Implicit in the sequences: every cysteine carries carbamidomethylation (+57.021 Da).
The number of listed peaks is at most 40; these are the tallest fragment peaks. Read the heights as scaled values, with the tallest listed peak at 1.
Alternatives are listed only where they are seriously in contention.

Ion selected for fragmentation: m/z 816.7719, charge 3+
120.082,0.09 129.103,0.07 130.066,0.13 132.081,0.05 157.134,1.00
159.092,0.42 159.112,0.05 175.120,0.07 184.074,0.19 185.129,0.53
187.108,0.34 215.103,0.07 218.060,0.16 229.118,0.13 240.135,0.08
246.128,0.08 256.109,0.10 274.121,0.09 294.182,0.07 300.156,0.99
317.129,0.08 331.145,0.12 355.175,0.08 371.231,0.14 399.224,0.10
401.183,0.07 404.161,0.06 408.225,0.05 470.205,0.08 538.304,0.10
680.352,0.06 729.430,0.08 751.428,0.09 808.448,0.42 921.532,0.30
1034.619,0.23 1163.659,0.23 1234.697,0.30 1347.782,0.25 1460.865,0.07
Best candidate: AIDVWSVGCILAELLGGRPFFK, firm, 99%
PTMs: only the fixed ones
Precursor mass error: -3.9 ppm
Protein: Mitogen-activated protein kinase (mak-1, Q7RVR1)
Residues: 209-230
Taxon: Neurospora crassa
Stretches of unproven order: A1-I2, W5-C9, G17-R18, P19-F20, F21-K22
Identified fragments: 294.182 -> y2, 538.304 -> y4, 751.428 -> y6, 808.448 -> y7, 921.532 -> y8, 1034.619 -> y9, 1163.659 -> y10, 1234.697 -> y11, 1347.782 -> y12, 1460.865 -> y13, 185.129 -> b2, 300.156 -> b3, 399.224 -> b4, 129.103 -> y1-H2O, 157.134 -> a2, 371.231 -> a4, 159.112 -> int. SV-CO, 187.108 -> int. SV, 215.103 -> int. DV, 218.060 -> int. GC, 229.118 -> int. ID, 256.109 -> int. WS-H2O, 274.121 -> int. WS, 317.129 -> int. VGC, 331.145 -> int. GCI, 401.183 -> int. DVW, 404.161 -> int. SVGC, 120.082 -> imm. F, 159.092 -> imm. W

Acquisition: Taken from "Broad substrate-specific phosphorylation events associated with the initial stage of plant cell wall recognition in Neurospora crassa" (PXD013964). This one is from Neurospora crassa. The enzyme used for digestion was trypsin. Spectrometer: Q Exactive.